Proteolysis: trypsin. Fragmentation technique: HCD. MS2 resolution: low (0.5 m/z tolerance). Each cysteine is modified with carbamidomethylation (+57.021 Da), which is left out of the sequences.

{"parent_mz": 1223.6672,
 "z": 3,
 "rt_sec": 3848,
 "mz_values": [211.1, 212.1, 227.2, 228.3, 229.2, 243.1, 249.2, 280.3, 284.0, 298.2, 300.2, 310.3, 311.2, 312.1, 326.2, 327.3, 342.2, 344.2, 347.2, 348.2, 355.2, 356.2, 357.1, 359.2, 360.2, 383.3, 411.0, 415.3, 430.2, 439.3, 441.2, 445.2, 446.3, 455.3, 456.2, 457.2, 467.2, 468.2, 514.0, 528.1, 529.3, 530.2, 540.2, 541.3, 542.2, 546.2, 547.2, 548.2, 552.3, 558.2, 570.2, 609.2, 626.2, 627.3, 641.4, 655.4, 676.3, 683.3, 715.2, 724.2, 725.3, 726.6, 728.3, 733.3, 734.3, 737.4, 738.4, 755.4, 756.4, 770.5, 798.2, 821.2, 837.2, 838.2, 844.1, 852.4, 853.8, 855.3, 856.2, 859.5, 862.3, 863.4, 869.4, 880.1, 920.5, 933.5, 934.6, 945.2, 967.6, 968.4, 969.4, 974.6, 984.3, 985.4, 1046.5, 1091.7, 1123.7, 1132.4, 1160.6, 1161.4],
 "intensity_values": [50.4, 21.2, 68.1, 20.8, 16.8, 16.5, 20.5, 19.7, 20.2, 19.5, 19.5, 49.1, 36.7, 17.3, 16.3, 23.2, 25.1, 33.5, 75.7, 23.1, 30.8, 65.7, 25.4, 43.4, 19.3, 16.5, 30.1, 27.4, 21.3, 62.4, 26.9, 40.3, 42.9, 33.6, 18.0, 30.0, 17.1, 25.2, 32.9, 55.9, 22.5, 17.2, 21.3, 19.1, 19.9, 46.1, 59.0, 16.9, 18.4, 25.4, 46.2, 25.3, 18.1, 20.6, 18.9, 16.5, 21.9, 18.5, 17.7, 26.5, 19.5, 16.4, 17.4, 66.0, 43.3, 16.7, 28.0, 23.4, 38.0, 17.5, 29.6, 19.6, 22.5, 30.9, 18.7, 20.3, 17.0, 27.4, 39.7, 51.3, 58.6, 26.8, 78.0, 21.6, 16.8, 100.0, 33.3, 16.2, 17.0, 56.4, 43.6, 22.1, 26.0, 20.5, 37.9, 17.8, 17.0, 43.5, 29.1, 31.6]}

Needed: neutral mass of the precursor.
The neutral mass is 3667.980 Da, from (m/z − 1.00728) × 3.

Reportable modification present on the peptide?
Yes. Modification(s): oxidation on M17.

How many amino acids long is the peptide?
Its length is 34 residues.

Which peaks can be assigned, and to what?
- b2, 227.2
- y2-NH3, 243.1
- y3, 347.2
- b3, 356.2
- y4, 446.3
- b4, 455.3
- y9²⁺, 467.2
- y5, 547.2
- y5 M+1, 548.2
- b5-H2O, 552.3
- b5, 570.2
- a6, 655.4
- y6, 676.3
- b6, 683.3
- y7, 733.3
- b16²⁺ or b8-NH3, 852.4
- y16²⁺, 859.5
- y8, 862.3
- y8 M+1, 863.4
- b8, 869.4
- y9, 933.5
- y9 M+1, 934.6
- b9, 968.4
- b9 M+1, 969.4
- y10, 1046.5
- y21²⁺, 1132.4
- y11, 1160.6

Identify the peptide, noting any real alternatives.
LLEVDLDAVKPNVPSLM(ox)TPIVFTNLAEGETVSIK 99%

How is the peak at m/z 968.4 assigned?
It is b9 at m/z 968.4: the first 9 residues (LLEVDLDAV), charge 1+.

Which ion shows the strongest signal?
m/z 933.5, ion y9, the last 9 residues (AEGETVSIK), charge 1+.

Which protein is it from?
PTS system glucose-specific EIICBA component (ptsG, P20166), residues 649 to 682.